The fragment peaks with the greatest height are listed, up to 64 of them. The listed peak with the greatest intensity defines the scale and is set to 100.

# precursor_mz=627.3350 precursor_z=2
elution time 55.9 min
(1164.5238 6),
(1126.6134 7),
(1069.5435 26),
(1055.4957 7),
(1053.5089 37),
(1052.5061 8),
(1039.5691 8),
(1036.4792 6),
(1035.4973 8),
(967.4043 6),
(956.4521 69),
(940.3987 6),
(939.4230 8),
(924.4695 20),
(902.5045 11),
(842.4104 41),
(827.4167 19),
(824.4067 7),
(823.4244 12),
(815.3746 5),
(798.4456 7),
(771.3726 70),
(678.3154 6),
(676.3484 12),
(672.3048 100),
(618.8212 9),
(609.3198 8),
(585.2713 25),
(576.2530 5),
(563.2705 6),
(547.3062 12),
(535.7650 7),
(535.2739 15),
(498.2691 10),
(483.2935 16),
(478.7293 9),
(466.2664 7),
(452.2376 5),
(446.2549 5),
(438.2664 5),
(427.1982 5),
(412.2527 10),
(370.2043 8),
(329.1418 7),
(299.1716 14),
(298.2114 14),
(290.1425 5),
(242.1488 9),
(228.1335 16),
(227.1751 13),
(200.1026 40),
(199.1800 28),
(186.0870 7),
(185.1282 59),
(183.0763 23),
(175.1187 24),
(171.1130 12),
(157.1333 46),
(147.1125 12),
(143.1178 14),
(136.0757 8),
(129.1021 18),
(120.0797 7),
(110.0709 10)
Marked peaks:
y1 +R: 175.1187
y2 +D: 290.1425
y5 +GTH: 585.2713
y6 +S: 672.3048
y7 +V: 771.3726
y8 +A: 842.4104
y9 +N: 956.4521
y9²⁺: 478.7293
y10 +L: 1069.5435
y10²⁺: 535.2739
b2 +AL: 185.1282
b3 +L: 298.2114
b4 +N: 412.2527
b5 +A: 483.2935
y8-H2O: 824.4067
y9-NH3: 939.4230
y10-NH3: 1052.5061
b5-NH3: 466.2664
a2: 157.1333
precursor-NH3²⁺: 618.8212
int(AV-CO): 143.1178
int(AV): 171.1130
int(NA): 186.0870
int(LL-CO): 199.1800
int(LL): 227.1751
int(LN): 228.1335
int(LNA): 299.1716
imm H: 110.0709
Candidate peptides:
- ALLNAVSGTHDR [low]
- AIINAVSGTHDR [low]
Leucine and isoleucine cannot be told apart here.
Neutral mass: 1252.655 Da

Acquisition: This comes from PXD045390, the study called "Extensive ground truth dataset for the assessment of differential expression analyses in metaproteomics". enzyme=trypsin. Fragment spectra were generated by HCD and measured on Orbitrap Exploris 480.